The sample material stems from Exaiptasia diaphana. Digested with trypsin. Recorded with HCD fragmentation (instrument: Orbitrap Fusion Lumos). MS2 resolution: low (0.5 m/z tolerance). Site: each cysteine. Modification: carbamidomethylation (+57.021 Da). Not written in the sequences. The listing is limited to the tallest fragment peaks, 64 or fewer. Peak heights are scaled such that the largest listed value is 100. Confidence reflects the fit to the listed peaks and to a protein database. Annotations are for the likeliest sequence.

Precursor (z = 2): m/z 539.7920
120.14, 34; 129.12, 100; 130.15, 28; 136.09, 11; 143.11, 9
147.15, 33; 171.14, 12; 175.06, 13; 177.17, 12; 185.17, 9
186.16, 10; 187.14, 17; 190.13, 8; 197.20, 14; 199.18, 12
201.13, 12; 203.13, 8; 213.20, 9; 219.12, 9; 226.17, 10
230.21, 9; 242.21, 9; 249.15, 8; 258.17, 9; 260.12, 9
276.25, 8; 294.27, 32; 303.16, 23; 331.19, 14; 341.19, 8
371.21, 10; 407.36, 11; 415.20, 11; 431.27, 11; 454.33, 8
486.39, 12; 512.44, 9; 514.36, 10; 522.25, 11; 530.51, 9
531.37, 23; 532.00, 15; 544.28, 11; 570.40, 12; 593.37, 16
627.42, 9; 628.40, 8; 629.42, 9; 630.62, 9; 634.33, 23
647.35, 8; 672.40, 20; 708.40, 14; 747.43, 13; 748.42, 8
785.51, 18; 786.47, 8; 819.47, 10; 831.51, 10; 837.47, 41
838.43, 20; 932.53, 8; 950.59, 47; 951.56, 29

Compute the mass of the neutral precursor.
1077.569 Da, which is the difference m/z − 1.00728 multiplied by 2.

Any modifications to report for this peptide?
No modifications to list.

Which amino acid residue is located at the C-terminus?
Lysine (K).

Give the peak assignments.
120.14 imm F; 129.12 y1-H2O+; 147.15 y1+; 242.21 b2+; 276.25 y2-H2O+; 294.27 y2+; 371.21 b3+; 407.36 y3+; 486.39 b4+; 593.37 y5+; 672.40 b6+; 708.40 y6+; 785.51 b7+; 786.47 b7+ iso1; 819.47 y7-H2O+; 837.47 y7+; 838.43 y7+ iso1; 932.53 b8+; 950.59 y8+; 951.56 y8+ iso1

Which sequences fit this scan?
KLEDGEIFK
Estimated confidence: high
Alternatives: -

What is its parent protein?
Elongation factor 1-gamma (A0A913WZY6), residues 413 to 421.

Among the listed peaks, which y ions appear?
y1, y2, y3, y5, y6, y7 and y8.